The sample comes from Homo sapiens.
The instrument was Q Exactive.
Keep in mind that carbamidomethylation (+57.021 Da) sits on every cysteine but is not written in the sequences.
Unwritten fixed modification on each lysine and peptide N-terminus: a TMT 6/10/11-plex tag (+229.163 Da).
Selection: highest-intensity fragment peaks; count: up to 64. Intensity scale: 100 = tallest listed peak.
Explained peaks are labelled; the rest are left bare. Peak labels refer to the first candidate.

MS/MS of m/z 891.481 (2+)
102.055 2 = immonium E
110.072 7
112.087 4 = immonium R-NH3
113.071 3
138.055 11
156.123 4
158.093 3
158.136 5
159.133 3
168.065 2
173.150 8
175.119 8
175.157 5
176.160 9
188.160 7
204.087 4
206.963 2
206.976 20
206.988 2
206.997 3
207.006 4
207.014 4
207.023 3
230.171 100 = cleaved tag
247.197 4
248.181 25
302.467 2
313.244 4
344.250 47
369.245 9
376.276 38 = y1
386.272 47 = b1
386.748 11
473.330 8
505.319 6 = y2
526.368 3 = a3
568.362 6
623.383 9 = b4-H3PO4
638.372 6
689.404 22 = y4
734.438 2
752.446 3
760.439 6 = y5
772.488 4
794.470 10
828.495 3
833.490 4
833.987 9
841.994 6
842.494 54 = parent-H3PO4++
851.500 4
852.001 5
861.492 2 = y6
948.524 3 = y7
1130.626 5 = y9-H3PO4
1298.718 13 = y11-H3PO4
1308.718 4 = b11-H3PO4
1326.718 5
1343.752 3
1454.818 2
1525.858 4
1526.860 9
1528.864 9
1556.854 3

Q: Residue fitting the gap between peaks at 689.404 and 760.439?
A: They sit 71.035 apart, and that matches alanine (A) (residue mass 71.037).

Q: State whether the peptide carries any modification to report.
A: Yes, the peptide is modified: phosphorylation on S4.

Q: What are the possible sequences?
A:
  RPAS(ph)LSTAPSEK [high, 90%]
  RPASLS(ph)TAPSEK [very low, 5%]

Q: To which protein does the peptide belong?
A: Centrosomal protein of 131 kDa (CEP131, Q9UPN4), residues 111 to 122.